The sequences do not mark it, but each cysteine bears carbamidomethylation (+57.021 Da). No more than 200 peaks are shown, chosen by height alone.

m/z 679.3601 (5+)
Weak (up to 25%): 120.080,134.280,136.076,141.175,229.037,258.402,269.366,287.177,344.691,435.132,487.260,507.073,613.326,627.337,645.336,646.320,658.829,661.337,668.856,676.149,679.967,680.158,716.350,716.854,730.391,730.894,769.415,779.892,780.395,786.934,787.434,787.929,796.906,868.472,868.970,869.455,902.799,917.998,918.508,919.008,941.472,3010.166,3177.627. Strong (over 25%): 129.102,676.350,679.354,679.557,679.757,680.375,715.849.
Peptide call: KQDRITRYQGVNLYVKNLDDGIDDERLR
Confidence in the match: 90%
Alternatives: n/a
PTMs: none
Intensity explained: 37%
Species: Homo sapiens
Observed mass: 3391.764 Da
Order taken from the database: K1-N12, L18-D20, G21-D23, E25-R28
Labelled peaks: 287.18: y4 2+ | 344.69: y5 2+ | 487.26: y8 2+ | 658.83: y11 2+ | 715.85: y12 2+ | 779.89: y13 2+ | 645.34: y16 3+ | 730.39: b12 2+ | 786.93: b13 2+ | 868.47: b14 2+ | 918.00: b15 2+ | 120.08: b2-H2O 2+ | 136.08: imm(Y) | 716.35: y12 2+ isotope | 716.85: y12 2+ 2nd isotope | 730.89: b12 2+ isotope | 780.40: y13 2+ isotope | 787.43: b13 2+ isotope | 787.93: b13 2+ 2nd isotope | 868.97: b14 2+ isotope | 918.51: b15 2+ isotope | 919.01: b15 2+ 2nd isotope

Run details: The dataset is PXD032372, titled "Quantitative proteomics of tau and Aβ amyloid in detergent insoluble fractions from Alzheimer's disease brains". The analysed material came from Homo sapiens. Recorded for this sample: material: frontal cortex; clinical group: Alzheimer's disease. Protease: Lys-N. Instrument: Orbitrap Eclipse, HCD.